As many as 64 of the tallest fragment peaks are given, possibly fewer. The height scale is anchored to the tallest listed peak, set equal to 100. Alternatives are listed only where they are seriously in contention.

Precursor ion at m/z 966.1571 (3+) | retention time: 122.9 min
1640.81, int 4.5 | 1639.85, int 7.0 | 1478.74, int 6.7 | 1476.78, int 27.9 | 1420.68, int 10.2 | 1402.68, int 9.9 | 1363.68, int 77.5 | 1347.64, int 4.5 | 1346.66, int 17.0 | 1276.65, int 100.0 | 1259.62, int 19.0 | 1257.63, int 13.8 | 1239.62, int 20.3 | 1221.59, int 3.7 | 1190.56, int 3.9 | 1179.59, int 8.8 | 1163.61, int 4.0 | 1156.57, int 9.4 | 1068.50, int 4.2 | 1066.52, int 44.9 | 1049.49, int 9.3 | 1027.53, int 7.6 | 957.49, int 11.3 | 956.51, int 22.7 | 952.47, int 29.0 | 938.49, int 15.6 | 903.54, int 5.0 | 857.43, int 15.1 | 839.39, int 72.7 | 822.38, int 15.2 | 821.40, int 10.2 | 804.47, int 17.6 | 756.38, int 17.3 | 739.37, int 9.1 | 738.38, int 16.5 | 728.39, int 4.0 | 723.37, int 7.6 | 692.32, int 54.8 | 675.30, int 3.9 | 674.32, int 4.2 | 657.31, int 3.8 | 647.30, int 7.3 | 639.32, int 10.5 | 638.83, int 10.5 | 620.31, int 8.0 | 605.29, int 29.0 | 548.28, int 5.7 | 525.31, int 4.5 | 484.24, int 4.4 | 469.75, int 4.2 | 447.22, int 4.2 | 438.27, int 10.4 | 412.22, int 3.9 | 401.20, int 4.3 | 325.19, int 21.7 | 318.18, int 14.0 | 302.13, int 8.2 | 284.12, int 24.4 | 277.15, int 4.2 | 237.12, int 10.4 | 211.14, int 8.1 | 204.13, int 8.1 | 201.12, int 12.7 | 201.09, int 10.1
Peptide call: ENKGDLVTVAETYISPINLFSGTENGK 99%
Theoretical neutral mass: 2895.4502 Da
Precursor mass error: -0.2 ppm
Backbone bonds with an ion: 20 of 26
Measured neutral mass: 2895.449 Da
Order not fixed by the main ion series: E1-L6, G26-K27
Explained peaks: y12+ 1276.65; y13+ 1363.68; y8+ 839.39; y7+ 692.32; y10+ 1066.52; y6+ 605.29; y9+ 952.47; y14+ 1476.78; AET-H2O internal 284.12; b9+ 956.51; PIN internal 325.19; b12-H2O+ 1239.62; y12-NH3+ 1259.62; b7+ 756.38; y13-NH3+ 1346.66; b7-H2O+ 738.38; b9-H2O+ 938.49; b8+ 857.43; y3+ 318.18; b12+ 1257.63; VT internal 201.12; b6-H2O+ 639.32; y12++ 638.83; PINL internal 438.27; y8-H2O+ 821.40; b13+ 1420.68; AE internal 201.09; b13-H2O+ 1402.68; b11+ 1156.57; y10-NH3+ 1049.49; b7-NH3+ 739.37; y11+ 1179.59; AET internal 302.13; y2+ 204.13; PI internal 211.14; b12-H2O++ 620.31; b10+ 1027.53; y15+ 1639.85; y5+ 548.28; TVAE internal 401.20; y4+ 447.22; y7-H2O+ 674.32; YI internal 277.15; b9-H2O++ 469.75; y7-NH3+ 675.30; b6+ 657.31

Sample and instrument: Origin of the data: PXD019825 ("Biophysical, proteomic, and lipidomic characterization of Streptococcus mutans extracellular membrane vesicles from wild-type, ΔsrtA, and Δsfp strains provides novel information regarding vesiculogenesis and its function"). Organism(s): Streptococcus mutans serotype C. Sample details: material: cytoplasmic membrane; medium: Terleckyj defined medium; genotype: sfp deletion. Proteins were proteolysed with trypsin. Instrument for these spectra: Q Exactive HF.